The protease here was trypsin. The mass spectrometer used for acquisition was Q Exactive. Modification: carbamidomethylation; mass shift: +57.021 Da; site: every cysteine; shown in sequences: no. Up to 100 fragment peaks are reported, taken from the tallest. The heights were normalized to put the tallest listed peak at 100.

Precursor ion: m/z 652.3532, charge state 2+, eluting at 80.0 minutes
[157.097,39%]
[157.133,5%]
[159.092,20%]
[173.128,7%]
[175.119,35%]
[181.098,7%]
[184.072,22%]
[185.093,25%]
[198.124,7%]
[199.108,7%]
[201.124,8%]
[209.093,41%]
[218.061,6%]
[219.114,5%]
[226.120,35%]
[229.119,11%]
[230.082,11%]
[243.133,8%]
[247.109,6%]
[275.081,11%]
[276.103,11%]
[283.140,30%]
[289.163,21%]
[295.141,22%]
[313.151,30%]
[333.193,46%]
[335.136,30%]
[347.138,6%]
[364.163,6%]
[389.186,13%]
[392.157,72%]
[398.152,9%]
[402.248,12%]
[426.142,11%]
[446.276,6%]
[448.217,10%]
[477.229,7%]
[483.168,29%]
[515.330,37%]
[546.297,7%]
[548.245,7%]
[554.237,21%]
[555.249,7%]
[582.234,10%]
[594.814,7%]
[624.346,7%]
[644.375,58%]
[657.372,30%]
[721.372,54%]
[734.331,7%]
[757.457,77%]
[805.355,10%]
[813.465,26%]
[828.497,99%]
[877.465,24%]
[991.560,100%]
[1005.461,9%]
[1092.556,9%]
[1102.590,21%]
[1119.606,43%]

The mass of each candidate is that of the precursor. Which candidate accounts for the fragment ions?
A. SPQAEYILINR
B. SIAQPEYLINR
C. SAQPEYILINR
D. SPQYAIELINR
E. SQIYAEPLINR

D, sequence SPQYAIELINR.

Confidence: 99%
What each peak is:
175.119: y1
289.163: y2
402.248: y3
515.330: y4
644.375: y5
757.457: y6
828.497: y7
991.560: y8
185.093: b2
313.151: b3
1102.590: y9-NH3
295.141: b3-H2O
157.097: a2
198.124: int PQ-CO
226.120: int PQ
243.133: int IE
389.186: int PQY